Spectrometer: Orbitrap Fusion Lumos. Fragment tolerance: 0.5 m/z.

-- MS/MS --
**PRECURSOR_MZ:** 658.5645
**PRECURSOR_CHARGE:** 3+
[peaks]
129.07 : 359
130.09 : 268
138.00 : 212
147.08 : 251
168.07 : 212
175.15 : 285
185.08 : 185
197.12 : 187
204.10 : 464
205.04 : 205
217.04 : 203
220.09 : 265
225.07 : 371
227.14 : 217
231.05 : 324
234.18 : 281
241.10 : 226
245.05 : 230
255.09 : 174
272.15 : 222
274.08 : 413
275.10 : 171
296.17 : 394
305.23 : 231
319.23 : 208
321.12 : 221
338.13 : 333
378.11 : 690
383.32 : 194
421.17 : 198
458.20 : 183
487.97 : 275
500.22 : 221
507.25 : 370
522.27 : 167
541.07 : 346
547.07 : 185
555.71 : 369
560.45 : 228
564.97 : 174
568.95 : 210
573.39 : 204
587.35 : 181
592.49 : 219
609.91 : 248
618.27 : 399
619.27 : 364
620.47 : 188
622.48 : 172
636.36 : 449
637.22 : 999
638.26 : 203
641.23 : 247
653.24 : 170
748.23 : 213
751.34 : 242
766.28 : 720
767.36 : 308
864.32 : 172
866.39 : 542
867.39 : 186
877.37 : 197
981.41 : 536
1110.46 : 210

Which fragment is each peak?
129.07 [y1-H2O+], 147.08 [y1+], 197.12 [a2+], 225.07 [b2+], 227.14 [b4++], 234.18 [y2+], 321.12 [y3+], 338.13 [b3+], 378.11 [y4+], 507.25 [y5+], 522.27 [b5-H3PO4+], 555.71 [y10++], 636.36 [y6+], 637.22 [b6-H3PO4+], 638.26 [b6-H3PO4+ isotope], 751.34 [y7+], 766.28 [b7-H3PO4+], 767.36 [b7-H3PO4+ isotope], 864.32 [b7+], 866.39 [y8+], 867.39 [y8+ isotope], 981.41 [y9+], 1110.46 [y10+]

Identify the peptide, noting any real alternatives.
HSLDS[Phospho]DEEDDDEEGSSK
Estimated probability: 98%
Other contenders: -

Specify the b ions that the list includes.
b2, b3, b4 and b7.

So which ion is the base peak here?
m/z 637.22 is labelled b6-H3PO4+, which refers to the first 6 residues (HSLDSD), charge 1+ after loss of phosphoric acid.

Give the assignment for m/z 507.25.
m/z 507.25 corresponds to y5+, i.e. the last 5 residues (EGSSK), charge 1+.